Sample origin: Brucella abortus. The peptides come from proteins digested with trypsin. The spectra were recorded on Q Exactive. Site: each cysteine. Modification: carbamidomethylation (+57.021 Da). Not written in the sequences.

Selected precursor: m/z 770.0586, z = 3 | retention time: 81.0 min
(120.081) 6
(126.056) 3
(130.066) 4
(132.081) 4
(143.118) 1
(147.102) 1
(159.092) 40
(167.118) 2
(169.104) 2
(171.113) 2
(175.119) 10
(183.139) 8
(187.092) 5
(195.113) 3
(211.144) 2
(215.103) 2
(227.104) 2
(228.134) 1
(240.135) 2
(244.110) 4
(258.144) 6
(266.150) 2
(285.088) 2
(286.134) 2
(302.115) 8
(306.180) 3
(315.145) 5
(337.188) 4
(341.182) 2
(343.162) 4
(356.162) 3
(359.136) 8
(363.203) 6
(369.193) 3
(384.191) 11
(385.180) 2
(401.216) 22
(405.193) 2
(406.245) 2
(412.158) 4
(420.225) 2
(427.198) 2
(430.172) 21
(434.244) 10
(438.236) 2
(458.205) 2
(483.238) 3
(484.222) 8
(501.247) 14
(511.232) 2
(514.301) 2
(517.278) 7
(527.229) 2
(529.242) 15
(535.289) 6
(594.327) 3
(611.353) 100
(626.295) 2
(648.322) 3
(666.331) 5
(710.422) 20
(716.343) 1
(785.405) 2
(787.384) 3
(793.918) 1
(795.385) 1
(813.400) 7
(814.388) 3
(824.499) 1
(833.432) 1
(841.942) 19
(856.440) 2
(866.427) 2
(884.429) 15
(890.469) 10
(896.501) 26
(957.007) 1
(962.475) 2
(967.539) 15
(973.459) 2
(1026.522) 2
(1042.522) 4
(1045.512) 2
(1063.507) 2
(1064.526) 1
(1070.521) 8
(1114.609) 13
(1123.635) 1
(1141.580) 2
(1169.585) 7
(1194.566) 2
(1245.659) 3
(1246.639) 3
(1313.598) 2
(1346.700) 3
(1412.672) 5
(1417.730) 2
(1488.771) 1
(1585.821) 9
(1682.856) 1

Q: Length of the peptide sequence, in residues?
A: It has 21 residues.

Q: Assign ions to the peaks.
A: y1 +R (175.119); y3 +PE (401.216); y4 +I (514.301); y5 +P (611.353); y5++ (306.180); y6 +V (710.422); y7 +W (896.501); y8 +A (967.539); y9 +F (1114.609); y10 +M (1245.659); y11 +T (1346.700); y12 +A (1417.730); y13 +A (1488.771); y14 +P (1585.821); y15++ +P (841.942); y16++ +P (890.469); b3 +AGW (315.145); b4 +D (430.172); b5 +V (529.242); b6 +P (626.295); b10 (962.475); b12 +TM (1194.566); b14 +FA (1412.672); y3-NH3 (384.191); y5-NH3 (594.327); y15-NH3++ (833.432); b4-H2O (412.158); b5-H2O (511.232); b11-H2O (1045.512); a5 (501.247); internal-PP-CO (167.118); internal-PP (195.113); internal-PI (211.144); internal-DV (215.103); internal-PE (227.104); internal-PAA (240.135); internal-GW (244.110); internal-PPA (266.150); internal-WD (302.115); internal-PPAA (337.188); internal-PAAT (341.182); internal-GWD (359.136); internal-PPPA (363.203); internal-FAW (405.193); internal-PPPAA (434.244); internal-PPAAT (438.236); internal-GWDV (458.205); internal-PPPAAT (535.289); F immonium (120.081); W immonium (159.092)

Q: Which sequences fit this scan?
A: AGWDVPPPAATMFAWVPIPER
Reliability: 99%

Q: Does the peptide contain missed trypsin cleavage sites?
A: The peptide contains none.

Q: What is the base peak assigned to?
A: The ion observed at m/z 611.353 is y5. It represents the last 5 residues (PIPER), charge 1+.

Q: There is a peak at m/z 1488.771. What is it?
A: Assignment for m/z 1488.771: y13, i.e. the last 13 residues (AATMFAWVPIPER), charge 1+.